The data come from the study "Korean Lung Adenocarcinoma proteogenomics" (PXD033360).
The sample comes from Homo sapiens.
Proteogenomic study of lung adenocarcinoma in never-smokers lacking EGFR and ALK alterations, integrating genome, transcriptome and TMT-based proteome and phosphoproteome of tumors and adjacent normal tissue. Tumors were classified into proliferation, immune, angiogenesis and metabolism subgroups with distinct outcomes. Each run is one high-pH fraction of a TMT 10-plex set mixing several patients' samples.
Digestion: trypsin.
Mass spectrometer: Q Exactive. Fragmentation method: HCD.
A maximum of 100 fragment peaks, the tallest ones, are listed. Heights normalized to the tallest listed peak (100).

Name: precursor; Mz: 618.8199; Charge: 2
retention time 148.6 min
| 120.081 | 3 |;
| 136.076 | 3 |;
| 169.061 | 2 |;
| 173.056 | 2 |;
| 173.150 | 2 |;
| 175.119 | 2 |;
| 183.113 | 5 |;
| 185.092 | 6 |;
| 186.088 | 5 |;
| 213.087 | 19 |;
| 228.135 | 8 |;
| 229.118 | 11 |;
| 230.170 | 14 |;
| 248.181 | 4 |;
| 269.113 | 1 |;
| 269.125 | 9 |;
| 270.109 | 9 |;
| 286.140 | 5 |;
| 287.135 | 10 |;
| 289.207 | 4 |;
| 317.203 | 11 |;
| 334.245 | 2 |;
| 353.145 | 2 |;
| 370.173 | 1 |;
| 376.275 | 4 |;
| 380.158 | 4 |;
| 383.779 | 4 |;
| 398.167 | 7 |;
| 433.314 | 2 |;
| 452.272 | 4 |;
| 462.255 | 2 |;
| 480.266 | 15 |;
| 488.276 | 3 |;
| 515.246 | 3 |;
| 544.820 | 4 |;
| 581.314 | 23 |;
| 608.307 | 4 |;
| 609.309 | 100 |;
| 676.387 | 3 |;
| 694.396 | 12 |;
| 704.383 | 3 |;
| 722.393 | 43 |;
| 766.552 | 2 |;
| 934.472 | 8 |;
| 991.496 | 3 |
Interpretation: [TMT6plex]-SYELPDGQV
Posterior probability: 99%
Modified residues: a TMT 6/10/11-plex tag on the N-terminus
Molecular formula: C52[13C]4H86N11[15N]O19
Calculated mass: 1235.6237 Da
Share of listed intensity explained: 82%
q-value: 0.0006
Termini: one end was not made by the enzyme
Labelled peaks: 609.309 (b3), 722.393 (b4), 581.314 (a3), 213.087 (int. PD), 480.266 (b2), 230.170 (tag ion), 694.396 (a4), 317.203 (b1), 229.118 (y2-NH3), 270.109 (int. PDG), 934.472 (b6), 228.135 (y2-H2O), 398.167 (int. PDGQ), 185.092 (int. PD-CO), 186.088 (int. GQ), 286.140 (y3-NH3), 452.272 (a2), 289.207 (a1), 136.076 (immonium Y), 515.246 (y5), 704.383 (b4-H2O), 991.496 (b7), 462.255 (b2-H2O), 173.056 (int. DG)